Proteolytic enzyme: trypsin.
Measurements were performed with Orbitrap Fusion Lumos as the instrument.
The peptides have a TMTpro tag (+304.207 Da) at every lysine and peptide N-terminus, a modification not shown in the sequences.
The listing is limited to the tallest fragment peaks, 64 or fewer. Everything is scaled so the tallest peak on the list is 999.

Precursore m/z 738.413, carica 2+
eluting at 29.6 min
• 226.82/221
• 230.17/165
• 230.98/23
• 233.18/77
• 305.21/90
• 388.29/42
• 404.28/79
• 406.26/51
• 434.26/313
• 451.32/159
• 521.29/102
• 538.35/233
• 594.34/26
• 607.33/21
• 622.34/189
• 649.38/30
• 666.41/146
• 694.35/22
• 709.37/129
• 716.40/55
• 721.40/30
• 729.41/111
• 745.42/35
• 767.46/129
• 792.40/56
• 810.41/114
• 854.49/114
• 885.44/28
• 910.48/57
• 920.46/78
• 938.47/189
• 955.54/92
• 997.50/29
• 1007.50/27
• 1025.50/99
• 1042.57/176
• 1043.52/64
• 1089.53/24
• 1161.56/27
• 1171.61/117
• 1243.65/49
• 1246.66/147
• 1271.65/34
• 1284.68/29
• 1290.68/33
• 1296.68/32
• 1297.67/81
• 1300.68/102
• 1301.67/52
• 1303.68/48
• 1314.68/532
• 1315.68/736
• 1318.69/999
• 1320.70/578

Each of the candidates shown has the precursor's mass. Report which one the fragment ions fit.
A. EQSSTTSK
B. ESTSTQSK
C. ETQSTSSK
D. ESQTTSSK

B - ESTSTQSK.

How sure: 0.99
Marked peaks: cleaved tag 305.21; a1 406.26; b1 434.26; y1 451.32; b2 521.29; y2 538.35; a3 594.34; b3 622.34; y3-NH3 649.38; y3 666.41; b4 709.37; precursor-H2O(2+) 729.41; y4 767.46; b5-H2O 792.40; b5 810.41; y5 854.49; a6 910.48; b6-H2O 920.46; b6 938.47; y6 955.54; b7-H2O 1007.50; b7 1025.50; y7 1042.57